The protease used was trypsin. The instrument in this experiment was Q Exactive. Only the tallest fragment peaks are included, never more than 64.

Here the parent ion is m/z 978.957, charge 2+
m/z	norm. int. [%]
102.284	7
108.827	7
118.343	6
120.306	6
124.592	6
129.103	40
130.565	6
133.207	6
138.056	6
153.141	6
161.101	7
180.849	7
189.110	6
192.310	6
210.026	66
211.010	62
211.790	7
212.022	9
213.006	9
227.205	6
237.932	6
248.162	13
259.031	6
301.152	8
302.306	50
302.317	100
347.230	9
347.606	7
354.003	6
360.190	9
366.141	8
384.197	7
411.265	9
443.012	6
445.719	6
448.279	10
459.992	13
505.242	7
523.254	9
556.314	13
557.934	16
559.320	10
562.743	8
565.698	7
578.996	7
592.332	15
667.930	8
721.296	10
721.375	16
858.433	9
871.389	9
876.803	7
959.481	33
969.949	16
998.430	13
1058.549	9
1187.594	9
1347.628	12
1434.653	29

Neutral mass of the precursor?
Result 1955.899 Da; calc: (m/z − 1.00728) × 2.

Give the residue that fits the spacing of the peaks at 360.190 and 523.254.
The gap is 163.064, which matches tyrosine (Y), residue mass 163.063.

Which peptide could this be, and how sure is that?
SKGSYSC(+57.02)EVTHEGSTVTK (very high, 99%)

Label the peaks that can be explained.
y1-H2O: 129.103
y2: 248.162
y3: 347.230
b4: 360.190
y4: 448.279
b5-H2O: 505.242
b5: 523.254
y6: 592.332
y7: 721.375
y8: 858.433
y16++: 871.389
y9: 959.481
precursor-H2O++: 969.949
b9: 998.430
y10: 1058.549
y11: 1187.594
y12: 1347.628
y13: 1434.653

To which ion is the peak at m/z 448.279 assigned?
The annotation at m/z 448.279 is y4, which stands for the last 4 residues (TVTK), charge 1+.

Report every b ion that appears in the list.
b4, b5 and b9.

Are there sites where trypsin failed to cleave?
Total missed: 1 (after K2).

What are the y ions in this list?
y2, y3, y4, y6, y7, y8, y9, y10, y11, y12, y13 and y16.